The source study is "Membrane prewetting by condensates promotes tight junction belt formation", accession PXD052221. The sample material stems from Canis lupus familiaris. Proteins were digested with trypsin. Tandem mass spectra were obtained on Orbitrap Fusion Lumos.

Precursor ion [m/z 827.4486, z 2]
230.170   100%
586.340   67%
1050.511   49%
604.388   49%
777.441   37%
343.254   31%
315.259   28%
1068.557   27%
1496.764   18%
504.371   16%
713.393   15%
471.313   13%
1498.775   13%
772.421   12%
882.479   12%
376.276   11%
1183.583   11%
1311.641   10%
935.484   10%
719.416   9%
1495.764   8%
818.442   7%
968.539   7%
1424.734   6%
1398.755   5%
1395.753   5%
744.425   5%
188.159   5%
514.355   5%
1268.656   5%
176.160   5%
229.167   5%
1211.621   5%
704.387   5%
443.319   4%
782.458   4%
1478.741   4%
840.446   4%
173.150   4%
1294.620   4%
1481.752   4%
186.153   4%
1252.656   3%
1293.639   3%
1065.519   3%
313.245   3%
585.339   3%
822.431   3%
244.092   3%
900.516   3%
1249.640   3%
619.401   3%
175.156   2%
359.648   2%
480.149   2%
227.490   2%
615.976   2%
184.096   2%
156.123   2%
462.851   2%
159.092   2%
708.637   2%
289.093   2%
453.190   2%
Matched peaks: 376.276 y1; 604.388 y2; 719.416 y3; 882.479 y4; 1068.557 y5; 1183.583 y6; 1311.641 y7; 343.254 b1; 471.313 b2; 586.340 b3; 772.421 b4; 935.484 b5; 1050.511 b6; 1293.639 y7-H2O; 1294.620 y7-NH3; 315.259 a1; 443.319 a2; 744.425 a4; 818.442 prec-H2O²⁺; 244.092 QD internal; 159.092 immonium W; 230.170 tag ion
Ranking:
* [TMT6plex]-IQDWYDK[Succinyl]K[TMT6plex] - 90%
Molecular formula: C71[13C]8H118N14[15N]2O22
Matched intensity: 67%
Backbone bonds with an ion: 7 of 7
Protein: Keratin, type I cytoskeletal 9 (KRT9, P35527)
Residues: 185-192
Neutral mass: 1652.883 Da
Order not fixed by the main ion series: none